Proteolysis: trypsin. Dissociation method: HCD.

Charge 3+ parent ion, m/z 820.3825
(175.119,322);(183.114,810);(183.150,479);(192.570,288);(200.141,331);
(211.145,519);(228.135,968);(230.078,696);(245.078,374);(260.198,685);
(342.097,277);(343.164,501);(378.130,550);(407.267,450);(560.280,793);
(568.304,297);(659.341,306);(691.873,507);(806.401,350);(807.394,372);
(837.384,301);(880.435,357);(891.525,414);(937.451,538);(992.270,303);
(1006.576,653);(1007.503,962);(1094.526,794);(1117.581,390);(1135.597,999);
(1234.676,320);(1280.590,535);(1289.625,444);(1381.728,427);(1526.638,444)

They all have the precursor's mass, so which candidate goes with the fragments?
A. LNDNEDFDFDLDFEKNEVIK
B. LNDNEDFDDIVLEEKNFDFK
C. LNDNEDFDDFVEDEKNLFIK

Chosen: C (LNDNEDFDDFVEDEKNLFIK).

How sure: 99%
Peak annotations: 260.198 [y2], 407.267 [y3], 891.525 [y7], 1006.576 [y8], 1135.597 [y9], 568.304 [y9^2], 1234.676 [y10], 1381.728 [y11], 806.401 [y13^2], 937.451 [y15^2], 228.135 [b2], 343.164 [b3], 1117.581 [y9-H2O], 200.141 [a2], 230.078 [int ND], 245.078 [int ED], 378.130 [int DFD]